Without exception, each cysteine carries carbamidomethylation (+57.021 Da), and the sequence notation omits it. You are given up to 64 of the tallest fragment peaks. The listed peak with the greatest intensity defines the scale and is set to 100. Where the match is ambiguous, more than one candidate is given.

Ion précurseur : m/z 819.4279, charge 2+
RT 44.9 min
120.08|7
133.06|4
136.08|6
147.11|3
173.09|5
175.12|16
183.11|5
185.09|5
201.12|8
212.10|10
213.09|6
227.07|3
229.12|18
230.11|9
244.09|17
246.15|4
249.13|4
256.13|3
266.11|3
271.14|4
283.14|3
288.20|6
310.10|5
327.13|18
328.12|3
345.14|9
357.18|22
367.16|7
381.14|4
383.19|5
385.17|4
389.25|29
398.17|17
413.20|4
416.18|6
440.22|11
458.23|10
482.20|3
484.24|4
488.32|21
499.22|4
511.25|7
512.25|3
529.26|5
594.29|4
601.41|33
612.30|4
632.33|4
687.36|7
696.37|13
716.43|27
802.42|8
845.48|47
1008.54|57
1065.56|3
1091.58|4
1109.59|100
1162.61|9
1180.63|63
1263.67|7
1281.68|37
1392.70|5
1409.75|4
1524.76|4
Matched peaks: y1+ 175.12 | y2+ 288.20 | y3+ 389.25 | y4+ 488.32 | y5+ 601.41 | y6+ 716.43 | y7+ 845.48 | y8+ 1008.54 | y9+ 1109.59 | y10+ 1180.63 | y11+ 1281.68 | y13+ 1524.76 | b2+ 229.12 | b3+ 357.18 | b4+ 458.23 | b5+ 529.26 | y9-H2O+ 1091.58 | y10-H2O+ 1162.61 | y11-H2O+ 1263.67 | y11-H2O++ 632.33 | y12-NH3+ 1392.70 | y12-H2O++ 696.37 | b4-H2O+ 440.22 | b5-H2O+ 511.25 | b6-H2O+ 612.30 | a2+ 201.12 | int TA 173.09 | int QT-H2O 212.10 | int QT 230.11 | int DQ 244.09 | int DQT-H2O 327.13 | int DQT 345.14 | int DQTA 416.18 | imm(Y) 136.08
Likeliest peptide: IDQTATYEDIVTLR, probability 99%
PTMs: none | Precursor error: +6.4 ppm | Protein's organism: Homo sapiens | Precursor neutral mass: 1636.841 Da

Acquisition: Taxon: Homo sapiens. Ion dissociation was performed by HCD.